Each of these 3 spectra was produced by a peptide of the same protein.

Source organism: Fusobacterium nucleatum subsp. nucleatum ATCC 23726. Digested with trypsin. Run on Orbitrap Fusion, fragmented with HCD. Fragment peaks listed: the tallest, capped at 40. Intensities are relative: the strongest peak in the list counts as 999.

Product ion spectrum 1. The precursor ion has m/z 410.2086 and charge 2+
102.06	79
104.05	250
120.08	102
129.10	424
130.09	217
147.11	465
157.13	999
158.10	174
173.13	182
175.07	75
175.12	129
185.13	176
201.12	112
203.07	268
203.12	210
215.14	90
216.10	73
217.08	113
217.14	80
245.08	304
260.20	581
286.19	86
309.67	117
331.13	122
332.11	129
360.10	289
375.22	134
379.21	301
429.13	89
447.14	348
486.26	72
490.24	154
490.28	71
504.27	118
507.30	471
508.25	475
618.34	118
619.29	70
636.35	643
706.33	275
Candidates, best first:
1) LSDEDLK | 95%
2) ISDEDIK | 5%
Mass alone cannot separate the I and L versions.
Assigned peaks under the best match:
102.06	79	imm(E)
104.05	250	n/a
120.08	102	n/a
129.10	424	y1-H2O+
130.09	217	y1-NH3+
147.11	465	y1+
157.13	999	n/a
158.10	174	n/a
173.13	182	a2+
175.07	75	n/a
175.12	129	n/a
185.13	176	n/a
201.12	112	b2+
203.07	268	n/a
203.12	210	n/a
215.14	90	n/a
216.10	73	n/a
217.08	113	n/a
217.14	80	n/a
245.08	304	n/a
260.20	581	y2+
286.19	86	n/a
309.67	117	n/a
331.13	122	n/a
332.11	129	internal SDE
360.10	289	internal DED
375.22	134	y3+
379.21	301	n/a
429.13	89	n/a
447.14	348	internal SDED
486.26	72	y4-H2O+
490.24	154	n/a
490.28	71	n/a
504.27	118	y4+
507.30	471	n/a
508.25	475	n/a
618.34	118	n/a
619.29	70	y5+
636.35	643	n/a
706.33	275	y6+

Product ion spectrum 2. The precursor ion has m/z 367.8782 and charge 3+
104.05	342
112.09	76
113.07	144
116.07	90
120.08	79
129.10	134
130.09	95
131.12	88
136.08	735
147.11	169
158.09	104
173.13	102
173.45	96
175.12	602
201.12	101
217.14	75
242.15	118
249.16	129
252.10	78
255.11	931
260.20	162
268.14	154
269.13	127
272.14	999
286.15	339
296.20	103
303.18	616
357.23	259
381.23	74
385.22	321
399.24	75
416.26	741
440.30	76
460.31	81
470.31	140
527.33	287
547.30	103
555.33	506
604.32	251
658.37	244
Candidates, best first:
1) DRILGMLQR | 99%
Assigned peaks:
104.05	342	imm(M)
112.09	76	imm(R-NH3)
113.07	144	n/a
116.07	90	n/a
120.08	79	n/a
129.10	134	n/a
130.09	95	n/a
131.12	88	n/a
136.08	735	n/a
147.11	169	n/a
158.09	104	y1-NH3+
173.13	102	n/a
173.45	96	n/a
175.12	602	y1+
201.12	101	n/a
217.14	75	n/a
242.15	118	internal LQ
249.16	129	n/a
252.10	78	n/a
255.11	931	b2-NH3+
260.20	162	n/a
268.14	154	n/a
269.13	127	n/a
272.14	999	b2+
286.15	339	y2-NH3+
296.20	103	n/a
303.18	616	y2+
357.23	259	a3+
381.23	74	n/a
385.22	321	b3+
399.24	75	y3-NH3+
416.26	741	y3+
440.30	76	internal RILG
460.31	81	n/a
470.31	140	n/a
527.33	287	a5+
547.30	103	y4+
555.33	506	b5+
604.32	251	y5+
658.37	244	n/a

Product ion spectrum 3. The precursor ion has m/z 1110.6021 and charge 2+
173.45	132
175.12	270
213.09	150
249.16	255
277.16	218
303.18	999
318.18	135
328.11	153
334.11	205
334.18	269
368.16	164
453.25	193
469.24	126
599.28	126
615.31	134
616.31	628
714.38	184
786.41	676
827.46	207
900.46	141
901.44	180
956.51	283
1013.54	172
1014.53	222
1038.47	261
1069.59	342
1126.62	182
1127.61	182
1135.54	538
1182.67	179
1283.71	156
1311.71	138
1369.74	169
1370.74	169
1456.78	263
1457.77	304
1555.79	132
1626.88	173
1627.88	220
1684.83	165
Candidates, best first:
1) LYGFLGLSSGVILNGLPTDQR | 99%
Assigned peaks:
173.45	132	n/a
175.12	270	y1+
213.09	150	n/a
249.16	255	a2+
277.16	218	b2+
303.18	999	y2+
318.18	135	internal GFL
328.11	153	n/a
334.11	205	n/a
334.18	269	b3+
368.16	164	internal YGF
453.25	193	n/a
469.24	126	n/a
599.28	126	y5-NH3+
615.31	134	n/a
616.31	628	y5+
714.38	184	n/a
786.41	676	y7+
827.46	207	n/a
900.46	141	y8+
901.44	180	n/a
956.51	283	n/a
1013.54	172	y9+
1014.53	222	n/a
1038.47	261	n/a
1069.59	342	n/a
1126.62	182	y10+
1127.61	182	n/a
1135.54	538	n/a
1182.67	179	n/a
1283.71	156	n/a
1311.71	138	n/a
1369.74	169	y13+
1370.74	169	y13+ M+1
1456.78	263	y14+
1457.77	304	y14+ M+1
1555.79	132	n/a
1626.88	173	y16+
1627.88	220	y16+ M+1
1684.83	165	n/a

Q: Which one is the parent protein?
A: Protein translocase subunit SecA (secA, Q8RI93).

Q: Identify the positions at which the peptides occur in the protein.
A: LSDEDLK (38-44), LYGFLGLSSGVILNGLPTDQR (146-166), DRILGMLQR (684-692).

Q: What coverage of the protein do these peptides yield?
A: 37 out of 869 residues (4%).